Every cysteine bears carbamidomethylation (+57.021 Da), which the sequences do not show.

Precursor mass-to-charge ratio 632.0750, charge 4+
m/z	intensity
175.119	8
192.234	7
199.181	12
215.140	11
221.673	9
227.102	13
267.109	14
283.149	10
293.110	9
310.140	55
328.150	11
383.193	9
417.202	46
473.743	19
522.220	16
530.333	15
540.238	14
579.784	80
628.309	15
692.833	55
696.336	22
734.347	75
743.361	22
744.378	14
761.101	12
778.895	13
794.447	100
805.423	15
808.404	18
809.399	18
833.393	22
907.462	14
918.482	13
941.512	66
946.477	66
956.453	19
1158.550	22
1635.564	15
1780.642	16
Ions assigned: y(5) (530.333); y(7) (794.447); y(8) (941.512); b(2) (267.109); b(6) (696.336); b(7) (833.393); b(7) 2+ (417.202); b(8) (946.477); b(8) 2+ (473.743); b(10) (1158.550); b(10) 2+ (579.784); b(11) 2+ (628.309); b(12) 2+ (692.833); b(13) 2+ (743.361); b(13)-H2O 2+ (734.347); a(8) (918.482); internal PE (227.102); internal PDP (310.140); internal PET (328.150)
Interpretation: HELSTQHIPDPETVFYTGQVVK (almost certain, 99%)
Chemical formula: C114H173N29O36; Monoisotopic mass: 2524.2598 Da; Explained intensity: 74%; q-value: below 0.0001; Protein match: Protein RRP5 homolog (Pdcd11, Q6NS46); Position in protein: 572-593; Organism: Mus musculus

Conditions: In terms of species, the sample is from Mus musculus. Conditions of this sample: strain: EL4; tumor type: T cell lymphoma; extract: membrane-enriched fraction. The proteins were cleaved with trypsin. MS2 spectra: HCD, acquired on Q Exactive.